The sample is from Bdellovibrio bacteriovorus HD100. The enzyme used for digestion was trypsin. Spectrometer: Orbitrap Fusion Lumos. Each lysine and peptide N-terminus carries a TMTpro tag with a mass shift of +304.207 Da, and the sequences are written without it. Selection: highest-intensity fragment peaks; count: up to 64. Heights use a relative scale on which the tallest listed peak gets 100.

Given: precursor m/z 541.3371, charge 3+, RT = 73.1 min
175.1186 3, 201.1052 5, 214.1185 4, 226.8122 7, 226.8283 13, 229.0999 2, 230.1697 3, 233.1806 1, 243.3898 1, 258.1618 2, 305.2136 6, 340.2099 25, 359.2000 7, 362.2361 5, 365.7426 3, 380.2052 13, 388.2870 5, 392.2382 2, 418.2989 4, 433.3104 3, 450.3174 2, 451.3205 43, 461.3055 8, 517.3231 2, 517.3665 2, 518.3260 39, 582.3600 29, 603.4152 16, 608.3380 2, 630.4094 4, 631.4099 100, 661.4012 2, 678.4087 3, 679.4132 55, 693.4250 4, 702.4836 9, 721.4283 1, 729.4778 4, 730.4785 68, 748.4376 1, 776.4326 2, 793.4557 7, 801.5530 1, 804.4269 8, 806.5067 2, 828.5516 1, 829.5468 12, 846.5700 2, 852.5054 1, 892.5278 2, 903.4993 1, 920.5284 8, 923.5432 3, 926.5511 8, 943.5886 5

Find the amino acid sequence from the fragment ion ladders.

The precursor, m/z 541.3371 with charge state 3+, has neutral mass 1620.989 Da.

y ions, from the C-terminus, starting at water plus a proton (19.018):
y1 451.3205: +432.3027 = K(+304.21)
y2 582.3600: +131.0395 = M
y3 679.4132: +97.0532 = P
y4 793.4557: +114.0425 = N
y5 892.5278: +99.0721 = V
Intact peptide (MH+) less the final y ion: 729.47 = an unresolved gap

For the b series, read from the N-terminus and start from a proton (1.007):
b1 362.2361: +361.2288 = G with the terminal +304.21
b2 461.3055: +99.0694 = V
b3 518.3260: +57.0205 = G
b4 631.4099: +113.0839 = L/I
b5 730.4785: +99.0686 = V
b6 829.5468: +99.0683 = V
b7 943.5886: +114.0418 = N
Mass difference, last b ion to MH+ minus H2O: 660.40 = an unresolved gap

The spectrum is assigned to GVGLVVNPMK, calculated mass 1620.988 Da. Telling L from I takes more than these masses.

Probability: 0.99
Matched peaks: 451.3205 is y1 +K | 582.3600 is y2 +M | 679.4132 is y3 +P | 340.2099 is y3++ | 793.4557 is y4 +N | 892.5278 is y5 +V | 362.2361 is b1 +G | 461.3055 is b2 +V | 518.3260 is b3 +G | 631.4099 is b4 +L | 730.4785 is b5 +V | 829.5468 is b6 +V | 943.5886 is b7 +N | 661.4012 is y3-H2O | 776.4326 is y4-NH3 | 433.3104 is a2 | 603.4152 is a4 | 702.4836 is a5 | 801.5530 is a6 | 201.1052 is internal PM-CO | 214.1185 is internal VN | 229.0999 is internal PM | 305.2136 is whole tag